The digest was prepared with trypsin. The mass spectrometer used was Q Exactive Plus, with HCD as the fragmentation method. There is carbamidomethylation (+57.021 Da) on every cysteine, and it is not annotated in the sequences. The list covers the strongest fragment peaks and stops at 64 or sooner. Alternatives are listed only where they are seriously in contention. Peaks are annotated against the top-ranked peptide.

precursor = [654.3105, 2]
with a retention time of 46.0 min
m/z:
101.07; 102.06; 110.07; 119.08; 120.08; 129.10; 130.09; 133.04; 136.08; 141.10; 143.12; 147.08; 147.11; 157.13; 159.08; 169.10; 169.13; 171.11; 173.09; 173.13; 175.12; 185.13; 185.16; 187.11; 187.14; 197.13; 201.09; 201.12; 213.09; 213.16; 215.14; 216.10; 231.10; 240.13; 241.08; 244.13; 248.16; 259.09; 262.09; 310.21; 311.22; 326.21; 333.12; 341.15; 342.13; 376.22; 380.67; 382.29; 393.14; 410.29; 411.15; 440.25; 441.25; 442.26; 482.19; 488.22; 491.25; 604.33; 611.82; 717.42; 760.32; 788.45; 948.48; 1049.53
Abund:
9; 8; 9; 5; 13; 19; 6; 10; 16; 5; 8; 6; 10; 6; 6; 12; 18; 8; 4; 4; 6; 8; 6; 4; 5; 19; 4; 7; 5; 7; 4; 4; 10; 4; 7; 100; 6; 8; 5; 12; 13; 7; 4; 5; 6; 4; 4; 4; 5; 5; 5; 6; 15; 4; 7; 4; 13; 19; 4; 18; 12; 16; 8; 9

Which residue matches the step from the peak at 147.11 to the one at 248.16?
The residue mass of threonine (T) is 101.05, which matches the gap of 101.05.

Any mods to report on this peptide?
Negative.

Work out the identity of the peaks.
147.11 → y1
248.16 → y2
376.22 → y3
491.25 → y4
604.33 → y5
717.42 → y6
788.45 → y7
948.48 → y8
1049.53 → y9
259.09 → b2
129.10 → y1-H2O
130.09 → y1-NH3
241.08 → b2-H2O
342.13 → b3-H2O
102.06 → a1
231.10 → a2
333.12 → internal TCA
101.07 → imm(Q)
133.04 → imm(C(cam))

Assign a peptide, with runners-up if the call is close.
EETCALLDQTK (99%)

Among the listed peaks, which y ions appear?
y1, y2, y3, y4, y5, y6, y7, y8 and y9.

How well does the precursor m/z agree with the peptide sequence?
Computed m/z 654.3110, giving -0.8 ppm error.